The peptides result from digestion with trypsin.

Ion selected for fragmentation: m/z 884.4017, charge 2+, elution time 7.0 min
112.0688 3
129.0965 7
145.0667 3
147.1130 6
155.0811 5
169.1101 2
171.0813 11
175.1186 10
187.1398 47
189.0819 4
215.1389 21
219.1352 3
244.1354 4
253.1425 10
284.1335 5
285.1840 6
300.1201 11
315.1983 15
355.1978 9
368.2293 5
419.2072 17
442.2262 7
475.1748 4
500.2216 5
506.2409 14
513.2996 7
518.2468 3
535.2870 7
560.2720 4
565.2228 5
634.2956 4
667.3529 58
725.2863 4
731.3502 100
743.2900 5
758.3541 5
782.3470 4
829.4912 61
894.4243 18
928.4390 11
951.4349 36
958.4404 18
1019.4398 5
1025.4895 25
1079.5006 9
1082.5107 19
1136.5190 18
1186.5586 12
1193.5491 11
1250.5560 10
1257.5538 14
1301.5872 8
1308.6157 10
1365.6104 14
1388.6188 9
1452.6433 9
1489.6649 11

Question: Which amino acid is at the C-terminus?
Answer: Arginine (R)

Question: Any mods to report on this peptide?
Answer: Yes, the peptide is modified: oxidation on M15.

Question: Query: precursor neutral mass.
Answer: The neutral mass is 1766.789 Da, from (m/z − 1.00728) × 2.

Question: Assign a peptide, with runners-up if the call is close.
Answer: {"TITSDNGQGYPQSPM(+15.99)R": "99%"}

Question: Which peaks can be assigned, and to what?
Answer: 731.3502 y6; 667.3529 y6-CH4SO; 951.4349 y8; 215.1389 b2; 894.4243 y7; 1136.5190 y10; 419.2072 y3; 506.2409 y4; 1186.5586 y11-CH4SO; 1489.6649 y14-CH4SO; 175.1186 y1; 1250.5560 y11; 1388.6188 y13-CH4SO; 1079.5006 y9; 1301.5872 y12-CH4SO; 1019.4398 b10-H2O; 634.2956 y5; 518.2468 b5